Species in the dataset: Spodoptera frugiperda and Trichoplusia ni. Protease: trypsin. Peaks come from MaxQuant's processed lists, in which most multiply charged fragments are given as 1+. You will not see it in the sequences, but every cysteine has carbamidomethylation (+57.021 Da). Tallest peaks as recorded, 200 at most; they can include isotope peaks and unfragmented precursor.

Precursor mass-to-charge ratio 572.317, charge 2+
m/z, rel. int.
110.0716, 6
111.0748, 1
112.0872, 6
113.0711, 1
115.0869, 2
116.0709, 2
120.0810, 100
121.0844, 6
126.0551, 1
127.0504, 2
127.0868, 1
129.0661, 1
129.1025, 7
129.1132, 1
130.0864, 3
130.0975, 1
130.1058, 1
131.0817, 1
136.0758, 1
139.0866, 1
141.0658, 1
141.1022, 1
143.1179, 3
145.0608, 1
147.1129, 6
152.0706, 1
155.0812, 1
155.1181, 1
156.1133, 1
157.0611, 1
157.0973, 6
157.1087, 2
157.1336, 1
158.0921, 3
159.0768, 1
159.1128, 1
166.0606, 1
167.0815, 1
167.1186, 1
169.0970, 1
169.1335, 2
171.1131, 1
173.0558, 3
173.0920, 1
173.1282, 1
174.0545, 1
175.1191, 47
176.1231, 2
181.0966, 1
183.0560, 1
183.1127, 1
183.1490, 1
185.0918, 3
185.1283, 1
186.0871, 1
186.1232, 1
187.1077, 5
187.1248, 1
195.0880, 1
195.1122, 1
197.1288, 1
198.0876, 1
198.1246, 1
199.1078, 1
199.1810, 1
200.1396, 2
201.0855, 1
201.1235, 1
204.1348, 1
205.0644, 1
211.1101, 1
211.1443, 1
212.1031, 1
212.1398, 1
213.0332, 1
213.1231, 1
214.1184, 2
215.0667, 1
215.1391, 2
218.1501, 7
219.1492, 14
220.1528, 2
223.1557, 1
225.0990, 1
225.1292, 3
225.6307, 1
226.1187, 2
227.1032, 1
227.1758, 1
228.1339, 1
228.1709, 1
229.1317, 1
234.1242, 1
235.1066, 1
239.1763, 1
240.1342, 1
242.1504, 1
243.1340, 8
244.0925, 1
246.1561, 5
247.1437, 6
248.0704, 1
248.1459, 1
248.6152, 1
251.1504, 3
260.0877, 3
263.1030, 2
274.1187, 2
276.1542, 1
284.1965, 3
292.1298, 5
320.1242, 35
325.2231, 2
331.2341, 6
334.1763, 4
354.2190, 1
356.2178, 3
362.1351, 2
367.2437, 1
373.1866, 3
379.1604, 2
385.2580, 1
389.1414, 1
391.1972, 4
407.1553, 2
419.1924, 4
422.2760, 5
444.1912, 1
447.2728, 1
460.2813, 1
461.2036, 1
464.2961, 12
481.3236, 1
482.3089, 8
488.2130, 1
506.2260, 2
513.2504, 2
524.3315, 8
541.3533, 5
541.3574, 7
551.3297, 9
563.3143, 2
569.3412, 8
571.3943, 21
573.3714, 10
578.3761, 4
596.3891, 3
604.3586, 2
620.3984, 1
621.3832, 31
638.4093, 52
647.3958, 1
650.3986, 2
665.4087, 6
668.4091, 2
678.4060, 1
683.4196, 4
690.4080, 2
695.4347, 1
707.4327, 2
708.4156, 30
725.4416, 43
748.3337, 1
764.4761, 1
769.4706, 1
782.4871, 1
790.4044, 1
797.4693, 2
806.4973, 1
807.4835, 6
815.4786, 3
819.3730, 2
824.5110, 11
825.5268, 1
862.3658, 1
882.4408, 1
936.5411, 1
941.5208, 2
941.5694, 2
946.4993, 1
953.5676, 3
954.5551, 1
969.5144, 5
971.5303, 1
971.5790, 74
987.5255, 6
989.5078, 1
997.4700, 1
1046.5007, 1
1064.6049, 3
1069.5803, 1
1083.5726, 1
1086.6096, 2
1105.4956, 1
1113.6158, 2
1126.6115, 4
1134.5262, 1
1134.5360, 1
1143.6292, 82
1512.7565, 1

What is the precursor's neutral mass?
Taking the proton mass 1.00728 off the m/z and then multiplying by 2 gives 1142.619 Da.

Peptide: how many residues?
10 residues in total.

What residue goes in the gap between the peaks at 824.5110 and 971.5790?
gap=147.0680; residue=phenylalanine (F); residue mass=147.0684

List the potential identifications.
GDFVSPPLRR [99%]

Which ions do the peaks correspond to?
immonium F	120.0810
parent	1143.6292
y8	971.5790
y5	638.4093
y1	175.1191
y6	725.4416
b3	320.1242
y5-NH3	621.3832
y6-NH3	708.4156
FV-CO internal	219.1492
PPLR internal	464.2961
y7	824.5110
y4-NH3	524.3315
y4	541.3574
FV internal	247.1437
immonium F+i	121.0844
SP-CO internal	157.0973
y7-NH3	807.4835
immonium R-NH3	112.0872
VS internal	187.1077
a3	292.1298
b9	969.5144
a4	391.1972
b4	419.1924
FVS internal	334.1763
b2	173.0558
SP internal	185.0918
y8-H2O	953.5676
y1-NH3	158.0921
y1+i	176.1231
a9	941.5208
y1-H2O	157.1087
b5	506.2260
parent-H2O²⁺	563.3143
DF internal	263.1030
y9	1086.6096
FV-CO internal+i	220.1528
y6-H2O	707.4327
VS-H2O internal	169.0970
b5-H2O	488.2130
PLR internal	367.2437
y6-H2O²⁺	354.2190
DF-CO internal	235.1066
VS-CO internal	159.1128
a2	145.0608
PL-CO internal	183.1490
y9-NH3	1069.5803
SP-H2O internal	167.0815
y7-H2O	806.4973
FV internal+i	248.1459
PP internal	195.1122
y8-NH3	954.5551
PL internal	211.1443
immonium R	129.1132
PP-CO internal	167.1186

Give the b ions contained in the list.
b2, b3, b4, b5 and b9.

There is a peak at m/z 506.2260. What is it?
Ion b5 is the peak at m/z 506.2260: the first 5 residues (GDFVS), charge 1+.

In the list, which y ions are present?
y1, y4, y5, y6, y7, y8 and y9.